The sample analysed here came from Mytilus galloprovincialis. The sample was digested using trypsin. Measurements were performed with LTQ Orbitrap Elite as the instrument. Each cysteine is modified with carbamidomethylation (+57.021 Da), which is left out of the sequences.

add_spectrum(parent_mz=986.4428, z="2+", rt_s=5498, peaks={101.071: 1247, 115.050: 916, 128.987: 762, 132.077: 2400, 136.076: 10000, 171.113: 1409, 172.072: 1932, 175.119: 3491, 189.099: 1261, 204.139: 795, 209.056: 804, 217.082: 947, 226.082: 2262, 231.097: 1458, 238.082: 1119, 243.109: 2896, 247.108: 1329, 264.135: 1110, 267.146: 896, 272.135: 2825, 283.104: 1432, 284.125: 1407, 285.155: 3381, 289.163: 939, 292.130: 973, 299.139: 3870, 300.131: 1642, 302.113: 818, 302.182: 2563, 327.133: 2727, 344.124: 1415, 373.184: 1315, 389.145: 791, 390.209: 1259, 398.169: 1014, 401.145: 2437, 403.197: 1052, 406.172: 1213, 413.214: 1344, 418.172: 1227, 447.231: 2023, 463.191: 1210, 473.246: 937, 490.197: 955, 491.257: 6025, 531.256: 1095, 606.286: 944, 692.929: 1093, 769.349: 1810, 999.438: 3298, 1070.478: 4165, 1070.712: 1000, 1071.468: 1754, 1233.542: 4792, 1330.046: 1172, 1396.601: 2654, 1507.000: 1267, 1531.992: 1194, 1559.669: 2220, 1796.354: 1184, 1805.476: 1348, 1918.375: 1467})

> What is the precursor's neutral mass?
1970.871 Da, calculated as (m/z − 1.00728) × 2.

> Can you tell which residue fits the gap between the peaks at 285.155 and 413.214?
The observed gap, 128.059, agrees with the residue mass of glutamine (Q), 128.059.

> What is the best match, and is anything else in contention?
LGNQYYYATEYDTTNR
How sure: confident, 99%

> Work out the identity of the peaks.
136.08  Imm-Y
491.26  y4
1233.54  y10
1070.48  y9
299.14  int YY-CO
175.12  y1
285.16  b3
999.44  y8
243.11  int NQ
272.14  y2-NH3
327.13  int YY
1396.60  y11
1559.67  y12
172.07  int GN
769.35  y6
300.13  int GNQ
231.10  int TE
171.11  b2
413.21  b4
373.18  y3-NH3
390.21  y3
101.07  Imm-Q
406.17  int NQY
463.19  int GNQY
264.14  int QY-CO
398.17  int YYA
292.13  int QY
490.20  int YYY
217.08  int DT
606.29  y5
289.16  y2
473.25  y4-H2O
267.15  b3-H2O

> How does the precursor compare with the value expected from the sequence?
Calculated m/z 986.4396 implies an error of +3.2 ppm.

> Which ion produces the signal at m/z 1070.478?
m/z 1070.478 is y9: the last 9 residues (ATEYDTTNR), charge 1+.

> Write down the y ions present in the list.
y1, y2, y3, y4, y5, y6, y8, y9, y10, y11 and y12.

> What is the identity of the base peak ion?
It is Imm-Y at m/z 136.076: the immonium ion of tyrosine.